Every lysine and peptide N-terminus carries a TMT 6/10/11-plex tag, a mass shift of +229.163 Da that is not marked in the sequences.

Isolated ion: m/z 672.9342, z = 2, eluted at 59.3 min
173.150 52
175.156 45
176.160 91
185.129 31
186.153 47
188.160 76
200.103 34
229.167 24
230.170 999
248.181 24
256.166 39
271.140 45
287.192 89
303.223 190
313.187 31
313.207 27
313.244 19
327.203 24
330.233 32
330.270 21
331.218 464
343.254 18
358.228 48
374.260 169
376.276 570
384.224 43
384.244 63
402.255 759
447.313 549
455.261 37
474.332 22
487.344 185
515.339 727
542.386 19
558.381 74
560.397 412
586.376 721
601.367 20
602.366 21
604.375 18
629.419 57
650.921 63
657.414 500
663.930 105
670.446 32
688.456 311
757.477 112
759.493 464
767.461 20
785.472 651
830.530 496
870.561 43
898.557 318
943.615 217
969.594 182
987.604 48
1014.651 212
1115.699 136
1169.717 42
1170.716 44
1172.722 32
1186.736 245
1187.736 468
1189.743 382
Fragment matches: 376.276 -> y1 | 447.313 -> y2 | 560.397 -> y3 | 688.456 -> y4 | 759.493 -> y5 | 830.530 -> y6 | 943.615 -> y7 | 1014.651 -> y8 | 331.218 -> b1 | 402.255 -> b2 | 515.339 -> b3 | 586.376 -> b4 | 657.414 -> b5 | 785.472 -> b6 | 898.557 -> b7 | 969.594 -> b8 | 542.386 -> y3-H2O | 670.446 -> y4-H2O | 384.244 -> b2-H2O | 767.461 -> b6-H2O | 303.223 -> a1 | 374.260 -> a2 | 487.344 -> a3 | 558.381 -> a4 | 629.419 -> a5 | 757.477 -> a6 | 870.561 -> a7 | 663.930 -> parent-H2O 2+ | 185.129 -> int. AL | 200.103 -> int. AQ | 256.166 -> int. ALA | 271.140 -> int. AAQ | 313.187 -> int. AQL | 327.203 -> int. ALAA | 384.224 -> int. LAAQ | 230.170 -> tag ion
Top candidate: TALAAQLAK (prob. 0.99)
Mods: only the fixed ones
Bond coverage: 8 of 8
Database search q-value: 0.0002
Taxon: Drosophila melanogaster
Stretches of unproven order: none

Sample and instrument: Sampled organism(s): Drosophila melanogaster. Conditions of this sample: run type: fraction series; strain: w1118; material: thorax (skeletal muscle), male; mixed conditions: age 1 week and 8 weeks; fraction: 8. The enzyme used for digestion was trypsin. Acquired on Orbitrap Fusion with HCD.